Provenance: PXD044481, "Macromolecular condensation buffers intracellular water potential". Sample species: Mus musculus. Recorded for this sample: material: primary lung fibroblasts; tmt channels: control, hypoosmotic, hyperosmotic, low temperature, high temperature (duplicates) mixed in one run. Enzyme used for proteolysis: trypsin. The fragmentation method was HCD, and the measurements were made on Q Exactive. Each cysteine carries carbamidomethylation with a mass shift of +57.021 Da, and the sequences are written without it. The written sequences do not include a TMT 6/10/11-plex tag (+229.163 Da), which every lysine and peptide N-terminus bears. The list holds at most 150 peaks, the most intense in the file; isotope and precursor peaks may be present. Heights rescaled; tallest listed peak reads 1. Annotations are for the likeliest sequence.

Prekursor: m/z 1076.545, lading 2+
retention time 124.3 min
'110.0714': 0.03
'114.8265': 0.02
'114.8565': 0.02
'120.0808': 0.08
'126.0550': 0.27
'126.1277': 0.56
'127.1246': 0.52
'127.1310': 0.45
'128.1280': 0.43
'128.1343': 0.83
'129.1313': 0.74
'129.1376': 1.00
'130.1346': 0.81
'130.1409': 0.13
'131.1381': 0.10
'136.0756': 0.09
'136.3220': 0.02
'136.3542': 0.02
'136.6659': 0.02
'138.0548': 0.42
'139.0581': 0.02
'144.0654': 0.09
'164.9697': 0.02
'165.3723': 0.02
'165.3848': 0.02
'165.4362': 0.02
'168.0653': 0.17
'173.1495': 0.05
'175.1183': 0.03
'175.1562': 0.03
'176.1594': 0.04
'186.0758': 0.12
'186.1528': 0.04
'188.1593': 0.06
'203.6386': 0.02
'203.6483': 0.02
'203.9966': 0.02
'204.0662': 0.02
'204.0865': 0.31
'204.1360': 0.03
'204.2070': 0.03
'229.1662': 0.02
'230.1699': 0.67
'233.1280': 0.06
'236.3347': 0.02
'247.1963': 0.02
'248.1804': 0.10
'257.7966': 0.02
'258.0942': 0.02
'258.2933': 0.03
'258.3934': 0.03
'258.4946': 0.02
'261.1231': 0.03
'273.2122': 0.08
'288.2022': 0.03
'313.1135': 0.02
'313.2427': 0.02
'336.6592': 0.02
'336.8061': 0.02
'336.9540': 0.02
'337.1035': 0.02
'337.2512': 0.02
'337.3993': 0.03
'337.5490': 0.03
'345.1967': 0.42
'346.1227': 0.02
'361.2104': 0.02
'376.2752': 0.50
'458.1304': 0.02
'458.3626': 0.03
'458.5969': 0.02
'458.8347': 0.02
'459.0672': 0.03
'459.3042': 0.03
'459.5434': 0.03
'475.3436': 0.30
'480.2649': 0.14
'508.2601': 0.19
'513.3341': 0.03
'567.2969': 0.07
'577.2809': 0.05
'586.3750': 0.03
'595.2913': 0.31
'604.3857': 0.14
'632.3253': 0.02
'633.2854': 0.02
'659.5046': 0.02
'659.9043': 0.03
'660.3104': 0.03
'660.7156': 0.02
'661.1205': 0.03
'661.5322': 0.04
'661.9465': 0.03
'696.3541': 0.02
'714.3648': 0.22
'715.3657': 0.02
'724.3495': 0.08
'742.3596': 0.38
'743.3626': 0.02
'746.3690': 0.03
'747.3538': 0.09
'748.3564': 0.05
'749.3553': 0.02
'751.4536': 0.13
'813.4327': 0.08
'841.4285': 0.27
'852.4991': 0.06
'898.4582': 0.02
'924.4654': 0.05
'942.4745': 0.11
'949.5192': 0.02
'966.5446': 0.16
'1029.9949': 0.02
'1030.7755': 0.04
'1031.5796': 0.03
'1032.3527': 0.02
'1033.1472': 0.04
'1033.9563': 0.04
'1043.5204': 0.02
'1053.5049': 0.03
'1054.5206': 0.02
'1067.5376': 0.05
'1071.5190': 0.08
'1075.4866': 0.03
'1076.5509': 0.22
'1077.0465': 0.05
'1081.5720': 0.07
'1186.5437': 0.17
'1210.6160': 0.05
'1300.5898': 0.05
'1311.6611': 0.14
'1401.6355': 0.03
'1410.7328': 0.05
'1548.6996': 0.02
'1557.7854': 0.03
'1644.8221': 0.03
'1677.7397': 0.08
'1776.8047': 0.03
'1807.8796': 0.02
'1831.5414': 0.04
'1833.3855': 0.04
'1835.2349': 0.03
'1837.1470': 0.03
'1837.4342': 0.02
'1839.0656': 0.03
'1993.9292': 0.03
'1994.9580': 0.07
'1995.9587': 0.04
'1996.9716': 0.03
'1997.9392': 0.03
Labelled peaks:
376.2752: y1 +K
475.3436: y2 +V
604.3857: y3 +E
751.4536: y4 +F
852.4991: y5 +T
966.5446: y6 +N
1081.5720: y7 +D
1210.6160: y8 +E
1311.6611: y9 +T
1410.7328: y10 +V
1557.7854: y11 +F
1644.8221: y12 +S
1807.8796: y13 +Y
345.1967: b1 +D
508.2601: b2 +Y
595.2913: b3 +S
742.3596: b4 +F
841.4285: b5 +V
942.4745: b6 +T
1071.5190: b7 +E
1186.5437: b8 +D
1300.5898: b9 +N
1401.6355: b10 +T
1548.6996: b11 +F
1677.7397: b12 +E
1776.8047: b13 +V
586.3750: y3-H2O
949.5192: y6-NH3
577.2809: b3-H2O
724.3495: b4-H2O
924.4654: b6-H2O
1053.5049: b7-H2O
480.2649: a2
567.2969: a3
714.3648: a4
813.4327: a5
1043.5204: a7
1067.5376: parent-H2O 2+
1076.5509: parent 2+
346.1227: int TED
120.0808: immonium F
136.0756: immonium Y
230.1699: intact tag
126.1277: tag reporter
127.1246: tag reporter
127.1310: tag reporter
128.1280: tag reporter
128.1343: tag reporter
129.1313: tag reporter
129.1376: tag reporter
130.1346: tag reporter
130.1409: tag reporter
131.1381: tag reporter
715.3657: a4 13C
743.3626: b4 13C
1077.0465: parent 2+ 13C
Peptide matches:
  DYSFVTEDNTFEVK (prob. 0.99)
Modified residues: only the fixed ones; Share of listed intensity explained: 74%; Source protein: Tyrosine-protein phosphatase non-receptor type 13 (Ptpn13, Q64512); Protein positions: 1480-1493; Taxon: Mus musculus; Precursor neutral mass: 2151.075 Da; Residues whose order the peaks leave open: none